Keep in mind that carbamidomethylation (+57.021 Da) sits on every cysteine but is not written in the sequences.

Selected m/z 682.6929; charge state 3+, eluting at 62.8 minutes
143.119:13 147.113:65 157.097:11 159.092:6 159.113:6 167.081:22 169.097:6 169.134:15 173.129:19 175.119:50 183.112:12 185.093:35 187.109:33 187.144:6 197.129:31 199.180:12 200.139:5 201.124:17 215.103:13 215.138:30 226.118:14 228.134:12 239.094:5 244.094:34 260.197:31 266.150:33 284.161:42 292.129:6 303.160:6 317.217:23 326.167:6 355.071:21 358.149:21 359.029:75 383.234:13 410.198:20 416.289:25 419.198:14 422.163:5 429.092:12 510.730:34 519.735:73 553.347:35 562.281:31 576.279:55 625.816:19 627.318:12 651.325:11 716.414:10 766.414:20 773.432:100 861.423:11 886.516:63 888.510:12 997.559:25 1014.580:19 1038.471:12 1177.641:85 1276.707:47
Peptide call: VDQGSPSVVYQLGYHVGLK [firm]
Modified residues: none; Theoretical neutral mass: 2045.0582 Da; Mass error: -0.6 ppm; Matched intensity: 45%; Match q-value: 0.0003; Order not shown by the fragments: V1-D2, Q3-V8
Assigned peaks: y1 = 147.113; y2 = 260.197; y3 = 317.217; y3^2+ = 159.113; y4 = 416.289; y5 = 553.347; y6 = 716.414; y7 = 773.432; y8 = 886.516; y9 = 1014.580; y10 = 1177.641; y11 = 1276.707; b2 = 215.103; y9-NH3 = 997.559; a2 = 187.109; internal-PSV-H2O = 266.150; internal-PSV = 284.161; internal-GYH = 358.149

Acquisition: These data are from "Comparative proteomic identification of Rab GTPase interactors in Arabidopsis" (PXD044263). The sample was obtained from Arabidopsis thaliana. Experimental condition: strain: Col-0; material: roots; treatment: naphthyl acetic acid; dose: 5 µM; time: 3 days after treatment (17 days growth); medium: 0.3x Murashige and Skoog, 1% sucrose, liquid; extract: anti-GFP co-immunoprecipitation of crosslinked microsomes. Proteins were digested with trypsin. Instrument used: Q Exactive.